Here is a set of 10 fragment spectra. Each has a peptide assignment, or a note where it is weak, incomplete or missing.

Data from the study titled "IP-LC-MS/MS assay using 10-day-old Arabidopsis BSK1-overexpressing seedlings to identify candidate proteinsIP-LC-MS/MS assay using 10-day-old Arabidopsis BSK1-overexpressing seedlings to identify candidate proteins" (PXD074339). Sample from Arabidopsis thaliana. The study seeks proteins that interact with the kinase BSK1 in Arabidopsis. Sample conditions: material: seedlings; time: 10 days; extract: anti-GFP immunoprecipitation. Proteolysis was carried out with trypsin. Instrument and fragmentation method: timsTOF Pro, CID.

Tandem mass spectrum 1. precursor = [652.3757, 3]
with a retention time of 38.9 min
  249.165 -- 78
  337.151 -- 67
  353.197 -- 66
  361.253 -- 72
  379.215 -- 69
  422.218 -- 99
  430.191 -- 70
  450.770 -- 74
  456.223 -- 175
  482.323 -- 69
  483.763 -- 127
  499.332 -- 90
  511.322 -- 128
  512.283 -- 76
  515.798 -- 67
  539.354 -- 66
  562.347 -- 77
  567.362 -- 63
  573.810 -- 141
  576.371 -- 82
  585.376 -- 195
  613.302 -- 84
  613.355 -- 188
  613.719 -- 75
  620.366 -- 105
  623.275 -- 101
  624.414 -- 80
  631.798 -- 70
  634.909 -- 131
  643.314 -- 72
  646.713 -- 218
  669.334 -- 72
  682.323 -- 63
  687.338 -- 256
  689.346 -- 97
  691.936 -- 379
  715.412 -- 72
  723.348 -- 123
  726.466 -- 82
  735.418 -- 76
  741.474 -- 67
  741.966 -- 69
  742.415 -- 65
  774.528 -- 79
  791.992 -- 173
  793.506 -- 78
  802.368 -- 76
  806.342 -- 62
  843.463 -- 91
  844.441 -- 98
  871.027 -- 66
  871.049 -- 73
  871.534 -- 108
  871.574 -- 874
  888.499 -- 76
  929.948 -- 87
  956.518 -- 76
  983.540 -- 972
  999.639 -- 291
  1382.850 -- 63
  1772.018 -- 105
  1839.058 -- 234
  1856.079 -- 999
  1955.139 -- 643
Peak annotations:
ion	m/z
y3+ +ITK	361.253
y8+	871.574
y9+ +Q	999.639
y11++ +GI	585.376
y12++ +V	634.909
y13+ +N	1382.850
y13++	691.936
y14++ +V	741.474
y15++ +T	791.992
y17++ +GT	871.027
y18+ +N(deam)	1856.079
b7+	687.338
b10+ +VGI	956.518
y11-H2O++	576.371
y18-NH3+	1839.058
b7-H2O+	669.334
precursor-NH3+++	646.713
precursor+	1955.139
int. PSKVVI	624.414
y17++ M+1	871.534
Best match: VN(deam)GTTVNVGIQPSKVVITK
Reliability: probable, 90%
Runners-up: none

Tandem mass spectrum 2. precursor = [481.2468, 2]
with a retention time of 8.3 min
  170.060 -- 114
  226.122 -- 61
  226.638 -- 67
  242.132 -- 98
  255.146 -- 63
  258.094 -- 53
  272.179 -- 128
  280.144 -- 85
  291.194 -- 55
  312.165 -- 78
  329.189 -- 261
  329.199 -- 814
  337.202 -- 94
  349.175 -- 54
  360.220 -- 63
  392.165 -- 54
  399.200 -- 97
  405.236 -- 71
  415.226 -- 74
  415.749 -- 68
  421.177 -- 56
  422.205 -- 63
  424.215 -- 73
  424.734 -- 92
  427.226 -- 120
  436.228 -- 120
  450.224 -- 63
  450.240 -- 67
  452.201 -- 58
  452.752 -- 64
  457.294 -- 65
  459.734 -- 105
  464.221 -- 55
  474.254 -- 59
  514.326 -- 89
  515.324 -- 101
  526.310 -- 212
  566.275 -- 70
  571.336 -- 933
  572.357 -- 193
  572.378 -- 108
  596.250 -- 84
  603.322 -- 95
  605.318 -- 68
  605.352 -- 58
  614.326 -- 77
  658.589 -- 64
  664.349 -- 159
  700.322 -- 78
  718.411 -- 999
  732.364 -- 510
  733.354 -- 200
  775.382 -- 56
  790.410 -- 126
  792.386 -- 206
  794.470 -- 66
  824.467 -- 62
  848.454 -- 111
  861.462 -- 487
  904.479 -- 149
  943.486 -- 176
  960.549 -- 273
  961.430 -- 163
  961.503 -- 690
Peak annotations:
ion	m/z
y3+ +GPR	329.189
y5+ +GK(cam)	571.336
y6+ +F	718.411
y8+ +GE	904.479
y2-NH3+	255.146
y3-NH3+	312.165
y7-H2O++	415.226
Best match: GGEFGK(cam)GPR
Reliability: possible, 50%
Runners-up: none of these - possible, 50%

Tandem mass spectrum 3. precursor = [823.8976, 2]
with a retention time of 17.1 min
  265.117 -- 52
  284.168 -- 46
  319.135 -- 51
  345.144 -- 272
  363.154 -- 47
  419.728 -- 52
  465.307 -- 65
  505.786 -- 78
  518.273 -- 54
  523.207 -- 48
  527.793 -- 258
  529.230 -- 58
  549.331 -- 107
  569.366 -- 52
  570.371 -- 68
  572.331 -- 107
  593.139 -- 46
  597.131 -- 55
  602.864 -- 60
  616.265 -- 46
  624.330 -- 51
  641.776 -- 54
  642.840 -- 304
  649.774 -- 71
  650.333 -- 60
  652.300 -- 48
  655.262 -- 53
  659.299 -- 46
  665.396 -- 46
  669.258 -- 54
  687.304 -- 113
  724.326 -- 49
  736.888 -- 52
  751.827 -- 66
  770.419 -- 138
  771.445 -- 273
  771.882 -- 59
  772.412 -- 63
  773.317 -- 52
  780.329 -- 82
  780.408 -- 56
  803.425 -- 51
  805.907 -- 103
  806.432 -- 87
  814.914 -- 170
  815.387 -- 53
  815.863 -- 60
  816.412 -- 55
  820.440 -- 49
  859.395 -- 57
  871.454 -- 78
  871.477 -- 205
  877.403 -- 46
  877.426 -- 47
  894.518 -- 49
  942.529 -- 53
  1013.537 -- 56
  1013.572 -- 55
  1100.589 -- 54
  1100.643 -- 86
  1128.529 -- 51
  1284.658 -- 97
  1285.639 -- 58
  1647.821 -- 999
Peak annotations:
ion	m/z
y8+	770.419
y9+ +T	871.454
y11+ +AA	1013.537
y12+ +S	1100.589
y14+ +PS	1284.658
y14++	642.840
y16++ +ST	736.888
b4+	363.154
b10+	877.403
y17-NH3++	771.882
b4-H2O+	345.144
b6-H2O+	529.230
b7-H2O+	616.265
b8-H2O+	687.304
b10-H2O+	859.395
precursor-H2O++	814.914
precursor-NH3++	815.387
Best match: SSSTPSSAATPTPTAGAR
Reliability: probable, 90%
Runners-up: none

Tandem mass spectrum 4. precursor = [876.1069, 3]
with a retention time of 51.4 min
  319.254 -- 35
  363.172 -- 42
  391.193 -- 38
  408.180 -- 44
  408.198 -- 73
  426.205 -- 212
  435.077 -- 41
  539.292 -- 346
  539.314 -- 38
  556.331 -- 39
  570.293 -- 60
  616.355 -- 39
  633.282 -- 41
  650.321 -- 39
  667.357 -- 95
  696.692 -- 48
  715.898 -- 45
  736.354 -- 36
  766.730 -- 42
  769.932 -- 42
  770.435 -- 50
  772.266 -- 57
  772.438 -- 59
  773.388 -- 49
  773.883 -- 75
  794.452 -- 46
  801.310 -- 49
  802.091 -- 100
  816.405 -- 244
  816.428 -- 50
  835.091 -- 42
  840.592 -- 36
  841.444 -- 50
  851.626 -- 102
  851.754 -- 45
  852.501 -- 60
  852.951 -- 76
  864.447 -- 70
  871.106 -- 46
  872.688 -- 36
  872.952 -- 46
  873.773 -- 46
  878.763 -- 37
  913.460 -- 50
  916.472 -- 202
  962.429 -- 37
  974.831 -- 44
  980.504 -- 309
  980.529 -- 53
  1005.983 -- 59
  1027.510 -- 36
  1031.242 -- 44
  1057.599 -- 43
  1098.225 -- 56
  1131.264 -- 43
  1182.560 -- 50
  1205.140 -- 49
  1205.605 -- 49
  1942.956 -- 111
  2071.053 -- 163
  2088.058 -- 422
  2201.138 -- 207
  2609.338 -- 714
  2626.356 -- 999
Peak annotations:
ion	m/z
y15++	816.405
y16++ +I	872.952
y17++ +S	916.472
y18++ +Q	980.504
y19+ +Q	2088.058
y20+ +L	2201.138
y21+++ +N(-nh3)	766.730
b4+	426.205
b5+ +L	539.292
b6+ +Q	667.357
y16-NH3++	864.447
y18-NH3+	1942.956
y19-NH3+	2071.053
b4-H2O+	408.198
b6-NH3+	650.321
precursor+	2626.356
Best match: QISN(-nh3)LQQSISDAEQRGENALKDAK
Reliability: unlikely, 25%
Runners-up: Q(-nh3)ISNLQQSISDAEQRGENALKDAK - unlikely, 10%; none of these - likely, 65%
These differ only in where the modification sits.

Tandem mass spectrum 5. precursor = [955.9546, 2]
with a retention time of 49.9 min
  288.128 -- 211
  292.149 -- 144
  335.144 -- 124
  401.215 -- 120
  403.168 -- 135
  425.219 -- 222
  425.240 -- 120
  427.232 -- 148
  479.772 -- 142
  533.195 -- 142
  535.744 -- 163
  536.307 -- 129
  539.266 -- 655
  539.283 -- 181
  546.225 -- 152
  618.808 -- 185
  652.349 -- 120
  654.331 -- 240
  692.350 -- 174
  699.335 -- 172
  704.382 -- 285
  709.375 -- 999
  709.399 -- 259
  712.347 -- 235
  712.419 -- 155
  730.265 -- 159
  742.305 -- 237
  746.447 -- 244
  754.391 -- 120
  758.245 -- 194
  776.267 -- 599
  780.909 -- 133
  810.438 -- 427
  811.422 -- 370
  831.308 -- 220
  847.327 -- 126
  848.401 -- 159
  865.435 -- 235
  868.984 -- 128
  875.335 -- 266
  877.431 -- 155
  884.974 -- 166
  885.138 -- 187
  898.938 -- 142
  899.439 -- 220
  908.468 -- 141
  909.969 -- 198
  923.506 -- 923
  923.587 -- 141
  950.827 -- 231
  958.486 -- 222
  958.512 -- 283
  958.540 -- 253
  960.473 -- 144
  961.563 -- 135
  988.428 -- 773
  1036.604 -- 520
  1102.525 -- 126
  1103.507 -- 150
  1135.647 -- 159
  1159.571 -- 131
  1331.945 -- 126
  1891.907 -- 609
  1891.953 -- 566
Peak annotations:
ion	m/z
y3+ +SYR	425.219
y4+ +N	539.266
y5+ +I	652.349
y6+ +G	709.375
y8+ +LT	923.506
y9+ +L	1036.604
y10+ +V	1135.647
b7+	776.267
b8+ +V	875.335
b9+ +L	988.428
y6-NH3+	692.350
b7-H2O+	758.245
Best match: DTADEEDVLLTGINSYR
Reliability: probable, 90%
Runners-up: none

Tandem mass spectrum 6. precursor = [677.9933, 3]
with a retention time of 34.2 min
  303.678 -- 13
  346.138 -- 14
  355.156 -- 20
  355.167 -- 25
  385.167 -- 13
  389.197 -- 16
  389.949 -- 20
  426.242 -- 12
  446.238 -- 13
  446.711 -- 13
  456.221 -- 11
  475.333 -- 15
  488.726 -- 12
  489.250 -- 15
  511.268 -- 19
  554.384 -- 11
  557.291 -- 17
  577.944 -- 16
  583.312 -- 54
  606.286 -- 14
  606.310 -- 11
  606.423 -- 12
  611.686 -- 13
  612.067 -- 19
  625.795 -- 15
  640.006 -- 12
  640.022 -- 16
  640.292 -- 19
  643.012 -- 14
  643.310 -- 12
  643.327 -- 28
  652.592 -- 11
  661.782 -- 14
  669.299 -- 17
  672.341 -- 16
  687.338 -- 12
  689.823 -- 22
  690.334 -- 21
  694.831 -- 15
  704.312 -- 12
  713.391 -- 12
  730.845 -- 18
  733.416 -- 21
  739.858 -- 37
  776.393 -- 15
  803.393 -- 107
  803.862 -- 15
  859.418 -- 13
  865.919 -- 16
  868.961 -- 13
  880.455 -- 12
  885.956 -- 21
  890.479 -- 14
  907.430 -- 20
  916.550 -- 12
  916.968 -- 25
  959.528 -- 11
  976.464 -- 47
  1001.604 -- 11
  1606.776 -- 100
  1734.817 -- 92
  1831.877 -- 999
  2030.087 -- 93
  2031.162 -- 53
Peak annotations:
ion	m/z
y4+	446.238
y6++ +H(cam)H	389.197
y10++	640.292
y11++ +V	689.823
y14++ +GAV	803.393
y15+ +E	1734.817
y16+ +P	1831.877
y12-NH3++	730.845
y16-H2O++	907.430
int. PEGA	355.167
Best match: SIPEGAVVC(cam)NVEH(cam)HVGDR
Reliability: unlikely, 35%
Runners-up: none of these - likely, 65%

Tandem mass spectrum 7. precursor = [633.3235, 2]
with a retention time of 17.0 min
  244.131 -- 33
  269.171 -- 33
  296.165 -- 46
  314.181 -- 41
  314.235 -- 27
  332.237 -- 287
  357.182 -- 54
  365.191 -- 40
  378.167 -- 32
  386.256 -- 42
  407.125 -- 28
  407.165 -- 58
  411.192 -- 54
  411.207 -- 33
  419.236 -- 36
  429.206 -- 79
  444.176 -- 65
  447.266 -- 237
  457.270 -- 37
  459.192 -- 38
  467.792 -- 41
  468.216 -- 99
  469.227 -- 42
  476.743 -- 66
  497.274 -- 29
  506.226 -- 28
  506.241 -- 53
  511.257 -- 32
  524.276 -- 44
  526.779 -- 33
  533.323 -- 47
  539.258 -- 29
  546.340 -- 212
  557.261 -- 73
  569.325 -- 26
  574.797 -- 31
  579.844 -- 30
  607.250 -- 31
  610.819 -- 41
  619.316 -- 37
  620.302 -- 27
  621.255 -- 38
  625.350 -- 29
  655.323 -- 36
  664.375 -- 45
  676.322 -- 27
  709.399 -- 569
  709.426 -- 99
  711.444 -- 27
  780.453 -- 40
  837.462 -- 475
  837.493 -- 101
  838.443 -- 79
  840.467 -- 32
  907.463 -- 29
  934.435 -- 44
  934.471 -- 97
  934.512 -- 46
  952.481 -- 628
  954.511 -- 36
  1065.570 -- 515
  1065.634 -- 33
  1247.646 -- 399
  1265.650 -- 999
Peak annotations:
ion	m/z
y2+ +K(cam)K	332.237
y3+ +D	447.266
y4+ +V	546.340
y5+ +Y	709.399
y7+ +GA	837.462
y7++	419.236
y8+ +D	952.481
y8++	476.743
y9+ +I	1065.570
b4+	429.206
b6+ +GA	557.261
b9+ +YVD	934.435
y8-H2O+	934.471
y9-H2O++	524.276
b3-H2O+	296.165
b4-H2O+	411.192
b5-H2O+	468.216
b6-H2O+	539.258
precursor+	1265.650
int. AIDG	357.182
Best match: EAIDGAYVDK(cam)K
Reliability: unlikely, 35%
Runners-up: none of these - likely, 65%

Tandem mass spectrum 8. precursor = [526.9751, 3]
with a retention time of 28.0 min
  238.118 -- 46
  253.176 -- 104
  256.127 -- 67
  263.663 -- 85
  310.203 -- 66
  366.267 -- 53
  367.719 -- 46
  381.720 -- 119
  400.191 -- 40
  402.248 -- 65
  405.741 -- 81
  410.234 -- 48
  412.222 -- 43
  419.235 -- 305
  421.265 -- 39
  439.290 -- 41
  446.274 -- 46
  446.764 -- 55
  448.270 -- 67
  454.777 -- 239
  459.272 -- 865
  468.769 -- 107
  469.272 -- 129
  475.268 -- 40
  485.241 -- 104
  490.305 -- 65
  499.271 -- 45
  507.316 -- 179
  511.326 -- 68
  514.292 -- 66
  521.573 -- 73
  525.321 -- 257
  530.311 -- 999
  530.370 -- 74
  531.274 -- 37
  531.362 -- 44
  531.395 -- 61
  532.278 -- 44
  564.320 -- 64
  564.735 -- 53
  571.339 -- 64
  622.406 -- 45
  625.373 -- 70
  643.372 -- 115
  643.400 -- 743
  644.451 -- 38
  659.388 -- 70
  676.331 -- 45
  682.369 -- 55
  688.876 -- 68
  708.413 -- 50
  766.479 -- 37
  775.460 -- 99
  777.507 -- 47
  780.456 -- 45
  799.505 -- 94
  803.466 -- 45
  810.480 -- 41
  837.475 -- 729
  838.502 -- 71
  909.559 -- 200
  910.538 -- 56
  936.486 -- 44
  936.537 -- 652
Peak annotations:
ion	m/z
y4+	402.248
y5+ +G	459.272
y6+ +A	530.311
y7+ +I	643.400
b5+	525.321
b8+ +PGT	780.456
b9+ +G	837.475
b9++	419.235
b10+ +V	936.537
b10++	468.769
b4-NH3+	421.265
b5-H2O+	507.316
b8-H2O++	381.720
b9-H2O++	410.234
int. PGTGV	412.222
Best match: LRPASPGTGVIAGGAVR
Reliability: probable, 90%
Runners-up: none

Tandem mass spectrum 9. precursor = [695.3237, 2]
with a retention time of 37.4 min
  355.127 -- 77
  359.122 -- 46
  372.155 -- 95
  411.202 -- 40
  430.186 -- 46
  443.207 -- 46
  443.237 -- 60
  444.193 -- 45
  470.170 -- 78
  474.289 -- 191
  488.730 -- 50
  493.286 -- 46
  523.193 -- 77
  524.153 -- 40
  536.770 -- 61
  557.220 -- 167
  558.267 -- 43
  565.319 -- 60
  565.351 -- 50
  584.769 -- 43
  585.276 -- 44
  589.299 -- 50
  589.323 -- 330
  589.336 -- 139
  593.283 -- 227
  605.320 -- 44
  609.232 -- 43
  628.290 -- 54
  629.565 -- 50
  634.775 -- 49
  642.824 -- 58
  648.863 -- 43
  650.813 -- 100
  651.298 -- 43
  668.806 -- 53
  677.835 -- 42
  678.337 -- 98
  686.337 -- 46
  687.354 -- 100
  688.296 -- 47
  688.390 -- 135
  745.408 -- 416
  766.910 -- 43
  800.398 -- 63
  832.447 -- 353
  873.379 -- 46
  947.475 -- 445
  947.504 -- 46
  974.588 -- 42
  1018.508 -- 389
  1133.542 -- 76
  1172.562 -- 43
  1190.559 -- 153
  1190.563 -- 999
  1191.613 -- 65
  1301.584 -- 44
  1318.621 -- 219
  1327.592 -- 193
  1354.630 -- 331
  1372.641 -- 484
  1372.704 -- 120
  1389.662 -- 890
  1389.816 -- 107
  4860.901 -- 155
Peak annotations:
ion	m/z
y3+ +RLW	474.289
y4+ +D	589.323
y5+ +V	688.390
y6+ +G	745.408
y7+ +S	832.447
y8+ +D	947.475
y9+ +A	1018.508
y10+ +D	1133.542
y11+ +G	1190.559
y12+ +Q	1318.621
b4+	372.155
b12++	593.283
y10-H2O++	558.267
y11-H2O+	1172.562
y12-NH3+	1301.584
y12-H2O++	650.813
y12-NH3++	651.298
b4-NH3+	355.127
b12-NH3++	584.769
precursor-H2O++	686.337
precursor+	1389.662
int. GDAD	359.122
b12-NH3++ M+1	585.276
Best match: AQGDADSGVDRLW
Reliability: confident, 99%
Runners-up: none

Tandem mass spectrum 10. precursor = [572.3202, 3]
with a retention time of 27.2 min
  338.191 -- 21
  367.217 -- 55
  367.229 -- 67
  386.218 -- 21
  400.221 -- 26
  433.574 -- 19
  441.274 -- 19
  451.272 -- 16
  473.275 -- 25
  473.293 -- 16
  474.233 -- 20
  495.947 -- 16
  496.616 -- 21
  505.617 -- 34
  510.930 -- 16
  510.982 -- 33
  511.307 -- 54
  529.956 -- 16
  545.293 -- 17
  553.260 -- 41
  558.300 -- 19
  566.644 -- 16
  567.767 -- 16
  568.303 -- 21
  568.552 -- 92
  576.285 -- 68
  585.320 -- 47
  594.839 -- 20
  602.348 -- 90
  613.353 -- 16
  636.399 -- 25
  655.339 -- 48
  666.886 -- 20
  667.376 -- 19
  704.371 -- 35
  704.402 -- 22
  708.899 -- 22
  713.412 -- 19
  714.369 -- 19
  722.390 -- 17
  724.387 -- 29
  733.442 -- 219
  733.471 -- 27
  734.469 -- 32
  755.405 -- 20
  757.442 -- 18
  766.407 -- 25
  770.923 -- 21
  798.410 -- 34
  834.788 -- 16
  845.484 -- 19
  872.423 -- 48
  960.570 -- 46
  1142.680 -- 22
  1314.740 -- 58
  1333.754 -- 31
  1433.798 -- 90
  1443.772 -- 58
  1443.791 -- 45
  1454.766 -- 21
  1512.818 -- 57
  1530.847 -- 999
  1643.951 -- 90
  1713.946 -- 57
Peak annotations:
ion	m/z
y2+ +YR	338.191
y3+ +I	451.272
y4+ +K(cam)	636.399
y5+ +P	733.442
y5++	367.217
y7+ +VQ	960.570
y9++ +KD	602.348
y10++ +E	666.886
y11+ +T	1433.798
y12+ +P	1530.847
y13+ +L	1643.951
b7+	755.405
b13++	770.923
y10-H2O+	1314.740
y12-H2O+	1512.818
precursor-NH3+++	566.644
Best match: ALPTEKDVQPK(cam)IYR
Reliability: likely, 75%
Runners-up: none of these - unlikely, 25%